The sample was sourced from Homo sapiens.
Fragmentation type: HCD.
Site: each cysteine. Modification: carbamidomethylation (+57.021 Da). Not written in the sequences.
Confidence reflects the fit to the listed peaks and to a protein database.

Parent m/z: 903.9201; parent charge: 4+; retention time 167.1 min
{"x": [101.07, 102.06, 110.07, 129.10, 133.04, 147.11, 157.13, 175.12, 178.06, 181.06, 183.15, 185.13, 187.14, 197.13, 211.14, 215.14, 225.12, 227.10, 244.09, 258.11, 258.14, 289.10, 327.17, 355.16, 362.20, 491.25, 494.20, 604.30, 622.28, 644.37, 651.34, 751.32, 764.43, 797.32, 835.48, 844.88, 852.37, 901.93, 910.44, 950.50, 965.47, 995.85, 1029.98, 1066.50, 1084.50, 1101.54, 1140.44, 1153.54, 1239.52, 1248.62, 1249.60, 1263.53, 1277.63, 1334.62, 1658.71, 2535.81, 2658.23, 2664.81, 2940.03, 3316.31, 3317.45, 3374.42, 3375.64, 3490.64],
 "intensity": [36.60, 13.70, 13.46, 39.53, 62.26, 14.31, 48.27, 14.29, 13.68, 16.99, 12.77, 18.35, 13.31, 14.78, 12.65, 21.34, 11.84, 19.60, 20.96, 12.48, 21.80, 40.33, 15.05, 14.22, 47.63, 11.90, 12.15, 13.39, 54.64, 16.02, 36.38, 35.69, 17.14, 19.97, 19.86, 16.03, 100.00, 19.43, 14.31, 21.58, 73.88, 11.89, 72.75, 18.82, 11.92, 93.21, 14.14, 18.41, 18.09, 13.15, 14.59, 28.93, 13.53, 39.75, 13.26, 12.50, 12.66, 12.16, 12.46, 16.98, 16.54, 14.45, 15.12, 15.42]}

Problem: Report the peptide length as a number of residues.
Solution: Residues: 31.

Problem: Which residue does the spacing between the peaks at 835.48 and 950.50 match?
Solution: Spacing 115.02 -> aspartate (D), residue mass 115.03.

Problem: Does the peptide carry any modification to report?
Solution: Negative.

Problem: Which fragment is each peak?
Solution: immonium Q (101.07); immonium E (102.06); immonium H (110.07); y1-18 (129.10); immonium C(cam) (133.04); y1 (147.11); a2 (157.13); b2 (185.13); int LT-28 (187.14); int LT-18 (197.13); int LT (215.14); int QE (258.11); y2-17 (258.14); int CQ (289.10); int PQE (355.16); y3 (362.20); y4 (491.25); y5 (622.28); b6 (651.34); y6 (751.32); b7 (764.43); b8 (835.48); b15^2 (844.88); y7 (852.37); b9 (950.50); y8 (965.47); b18^2 (1029.98); y9 (1066.50); b28^3 (1084.50); y10 (1153.54); b12 (1334.62)

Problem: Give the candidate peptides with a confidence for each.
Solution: ALLTDHLADCSHPQELQELCQSTLTEMESQK (prob. 0.99)

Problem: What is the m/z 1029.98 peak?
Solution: The signal at m/z 1029.98 is annotated b18^2: the first 18 residues (ALLTDHLADCSHPQELQE), charge 2+.

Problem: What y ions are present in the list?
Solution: y1, y3, y4, y5, y6, y7, y8, y9 and y10.